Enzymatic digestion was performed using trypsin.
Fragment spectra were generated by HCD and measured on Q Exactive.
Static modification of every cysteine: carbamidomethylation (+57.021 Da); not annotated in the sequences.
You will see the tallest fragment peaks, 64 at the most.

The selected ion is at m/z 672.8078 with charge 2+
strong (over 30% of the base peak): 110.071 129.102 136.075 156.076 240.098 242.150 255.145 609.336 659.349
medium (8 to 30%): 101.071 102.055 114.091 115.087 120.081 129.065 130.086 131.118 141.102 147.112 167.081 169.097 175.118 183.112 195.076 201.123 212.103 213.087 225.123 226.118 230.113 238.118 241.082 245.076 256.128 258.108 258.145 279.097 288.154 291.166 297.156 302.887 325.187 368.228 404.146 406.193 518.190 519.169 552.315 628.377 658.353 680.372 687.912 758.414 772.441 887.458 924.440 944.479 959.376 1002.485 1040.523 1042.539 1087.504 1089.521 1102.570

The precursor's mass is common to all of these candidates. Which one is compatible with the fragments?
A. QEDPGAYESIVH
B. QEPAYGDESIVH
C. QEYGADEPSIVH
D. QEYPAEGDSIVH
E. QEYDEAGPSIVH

The answer is E.

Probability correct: 99%
Peaks accounted for: 101.07 [a1+] | 102.06 [imm E] | 110.07 [imm H] | 129.07 [internal AG] | 136.08 [imm Y] | 156.08 [y1+] | 183.11 [internal SI-H2O] | 201.12 [internal SI] | 226.12 [internal AGP] | 230.11 [a2+] | 240.10 [b2-H2O+] | 241.08 [b2-NH3+] | 245.08 [internal DE] | 255.15 [y2+] | 258.11 [b2+] | 279.10 [internal YD] | 368.23 [y3+] | 404.15 [b3-NH3+] | 518.19 [b4-H2O+] | 519.17 [b4-NH3+] | 552.32 [y5+] | 609.34 [y6+] | 680.37 [y7+] | 924.44 [y9+] | 959.38 [b9-H2O+] | 1087.50 [y10+]